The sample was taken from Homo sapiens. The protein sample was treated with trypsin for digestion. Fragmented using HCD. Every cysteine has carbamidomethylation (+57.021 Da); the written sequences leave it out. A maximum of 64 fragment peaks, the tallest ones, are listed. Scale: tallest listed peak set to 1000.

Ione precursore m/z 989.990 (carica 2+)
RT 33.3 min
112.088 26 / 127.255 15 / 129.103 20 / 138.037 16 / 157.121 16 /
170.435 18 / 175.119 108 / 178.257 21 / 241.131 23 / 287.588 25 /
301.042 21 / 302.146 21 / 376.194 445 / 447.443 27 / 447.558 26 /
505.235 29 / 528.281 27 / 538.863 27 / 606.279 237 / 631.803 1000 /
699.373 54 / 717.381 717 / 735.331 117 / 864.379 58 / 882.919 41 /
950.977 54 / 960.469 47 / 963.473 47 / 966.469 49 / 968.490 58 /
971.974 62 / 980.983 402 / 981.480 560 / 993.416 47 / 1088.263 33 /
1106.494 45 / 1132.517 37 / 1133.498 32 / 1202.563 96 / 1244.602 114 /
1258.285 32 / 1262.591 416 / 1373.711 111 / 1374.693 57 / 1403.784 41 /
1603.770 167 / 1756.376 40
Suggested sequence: KSSSLVDIREEETEGGSR
How sure: fairly confident, 90%
Alternative assignments: n/a
Mods: none
Calculated mass: 1977.9603 Da
Bonds covered: 8 of 17
Protein: Alsin (ALS2, Q96Q42)
Species: Homo sapiens
Measured neutral mass: 1977.965 Da
Peak assignments: {"imm(R-NH3)": 112.088, "y1": 175.119, "y3-NH3": 302.146, "y4": 376.194, "y5": 505.235, "int(IREE)": 528.281, "y6": 606.279, "y11++": 631.803, "b7-H2O": 699.373, "b7": 717.381, "y7": 735.331, "y8": 864.379, "p-H2O++": 980.983, "p-NH3++": 981.480, "y9": 993.416, "y11-H2O": 1244.602, "y11": 1262.591, "b12": 1373.711, "b14": 1603.770}